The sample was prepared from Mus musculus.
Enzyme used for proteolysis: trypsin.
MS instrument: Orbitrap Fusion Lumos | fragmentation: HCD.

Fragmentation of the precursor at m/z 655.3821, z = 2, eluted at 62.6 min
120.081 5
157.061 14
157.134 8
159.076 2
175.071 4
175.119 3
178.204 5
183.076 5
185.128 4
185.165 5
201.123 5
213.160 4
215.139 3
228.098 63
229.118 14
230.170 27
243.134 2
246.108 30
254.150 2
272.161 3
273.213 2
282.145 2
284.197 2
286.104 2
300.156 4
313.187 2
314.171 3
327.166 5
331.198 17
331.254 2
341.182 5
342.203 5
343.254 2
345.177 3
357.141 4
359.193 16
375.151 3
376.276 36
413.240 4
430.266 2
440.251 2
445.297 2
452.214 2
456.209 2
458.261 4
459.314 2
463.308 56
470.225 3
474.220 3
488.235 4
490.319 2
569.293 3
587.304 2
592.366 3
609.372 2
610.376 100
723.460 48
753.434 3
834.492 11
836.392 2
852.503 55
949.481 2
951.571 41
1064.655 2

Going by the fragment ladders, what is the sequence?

The 2+ precursor at m/z 655.3821 corresponds to a neutral mass of 1308.750 Da.

The y series is read from the C-terminus and starts from water plus a proton (19.018):
y1 376.276: +357.258 = K(+229.16)
y2 463.308: +87.032 = S
y3 610.376: +147.068 = F
y4 723.460: +113.084 = L/I
y5 852.503: +129.043 = E
y6 951.571: +99.068 = V
y7 1064.655: +113.084 = L/I
The last y ion falls 245.10 short of MH+, which corresponds to a gap (could be M + N, in either order)

Beginning at a proton (1.007), read the b ions from the N-terminus:
b2 175.071: +174.064 = perhaps S + S
b3 246.108: +71.037 = A
b4 359.193: +113.085 = L/I
b5 458.261: +99.068 = V
b6 587.304: +129.043 = E

What the steps support is <gap 174.064>ALVELFSK[+229.1629]; they leave the rest open. L is written for L/I.

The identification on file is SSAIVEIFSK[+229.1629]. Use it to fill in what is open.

SS weighs 174.064, for the gap of 174.064.
Whole peptide: calculated 1308.749 Da, measured 1308.750.

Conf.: 0.99
Peak labels:
  120.081 imm F
  157.061 b2-H2O+
  157.134 int. AI-CO
  159.076 int. SA
  175.071 b2+
  185.128 int. AI
  185.165 int. IV-CO
  201.123 int. VE-CO
  213.160 int. IV
  215.139 int. EI-CO
  228.098 b3-H2O+
  229.118 int. VE
  230.170 whole tag
  243.134 int. EI
  246.108 b3+
  254.150 int. SAI-H2O
  272.161 int. SAI
  284.197 int. AIV
  331.198 a4+
  341.182 b4-H2O+
  342.203 int. IVE
  359.193 b4+
  376.276 y1+
  413.240 int. AIVE
  430.266 a5+
  440.251 b5-H2O+
  445.297 y2-H2O+
  458.261 b5+
  463.308 y2+
  569.293 b6-H2O+
  587.304 b6+
  592.366 y3-H2O+
  610.376 y3+
  723.460 y4+
  834.492 y5-H2O+
  852.503 y5+
  951.571 y6+
  1064.655 y7+